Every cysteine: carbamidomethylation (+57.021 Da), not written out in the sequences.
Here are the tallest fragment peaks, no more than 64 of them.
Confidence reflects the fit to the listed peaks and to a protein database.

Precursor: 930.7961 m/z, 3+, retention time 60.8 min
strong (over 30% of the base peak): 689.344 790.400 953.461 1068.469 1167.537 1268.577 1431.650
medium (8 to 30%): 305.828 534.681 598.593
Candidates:
1. GATGKIDSAEKTTVYTVDYTPTTGGEK (prob. 90%)
Modifications: none | Chemical formula: C120H192N30O46 | Calculated monoisotopic mass: 2789.3607 Da | Precursor error: +2.1 ppm | Bonds covered: 7 of 26 | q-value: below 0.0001 | Order not shown by the fragments: G1-V14, P21-K27
Assigned peaks:
689.34 y7
790.40 y8
953.46 y9
1068.47 y10
1167.54 y11
1268.58 y12
1431.65 y13

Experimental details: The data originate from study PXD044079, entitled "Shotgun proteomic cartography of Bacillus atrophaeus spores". The sample was taken from Bacillus atrophaeus ATCC 9372. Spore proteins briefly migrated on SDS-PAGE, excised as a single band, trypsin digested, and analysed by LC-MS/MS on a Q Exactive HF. The sample: strain: ATCC 9372; material: spores; extract: SDS-PAGE single band, trypsin digest. Proteins were proteolysed with trypsin. Measurements were performed with Q Exactive HF as the instrument.